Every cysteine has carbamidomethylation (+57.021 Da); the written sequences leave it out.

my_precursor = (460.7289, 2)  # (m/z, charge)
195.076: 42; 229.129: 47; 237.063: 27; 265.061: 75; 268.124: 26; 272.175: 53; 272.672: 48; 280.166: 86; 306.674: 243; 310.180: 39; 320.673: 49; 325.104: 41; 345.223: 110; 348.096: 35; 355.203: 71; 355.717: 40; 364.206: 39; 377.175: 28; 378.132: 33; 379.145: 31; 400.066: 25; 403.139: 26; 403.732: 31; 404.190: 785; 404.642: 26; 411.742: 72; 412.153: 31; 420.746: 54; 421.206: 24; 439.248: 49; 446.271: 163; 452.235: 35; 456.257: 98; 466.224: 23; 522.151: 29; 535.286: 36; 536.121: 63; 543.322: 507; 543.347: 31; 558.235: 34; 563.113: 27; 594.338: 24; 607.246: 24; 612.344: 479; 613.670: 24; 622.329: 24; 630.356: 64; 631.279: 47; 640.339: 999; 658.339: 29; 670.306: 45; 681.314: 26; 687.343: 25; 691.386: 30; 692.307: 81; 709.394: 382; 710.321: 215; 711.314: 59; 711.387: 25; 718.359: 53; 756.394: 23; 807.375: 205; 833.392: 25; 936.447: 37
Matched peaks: {"y2-NH3": 229.129, "b3-H3PO4": 280.166, "y6-H3PO4 2+": 306.674, "y3": 345.223, "y7-H3PO4 2+": 355.203, "y7 2+": 404.190, "parent-H3PO4 2+": 411.742, "y4": 446.271, "y5": 543.322, "b5-H2O": 558.235, "y6-H3PO4": 612.344, "y6-H2O": 692.307, "y7-H3PO4": 709.394, "y6": 710.321, "y7": 807.375}
Top candidate: LPS[+79.9663]PTVAR
Probability: 99%
Modified residues: phosphorylation on S3
Calculated mass: 919.4528 Da
Mass error: -10.4 ppm
Explained intensity: 55%
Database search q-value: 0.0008
From protein: Supervillin (SVIL, O95425)
Position in protein: 767-774
Organism: Homo sapiens
Residues whose order the peaks leave open: V6-R8

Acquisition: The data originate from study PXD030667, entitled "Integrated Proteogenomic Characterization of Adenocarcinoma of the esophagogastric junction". Sample: Homo sapiens. Protease: trypsin. Mass spectrometer used: autoflex.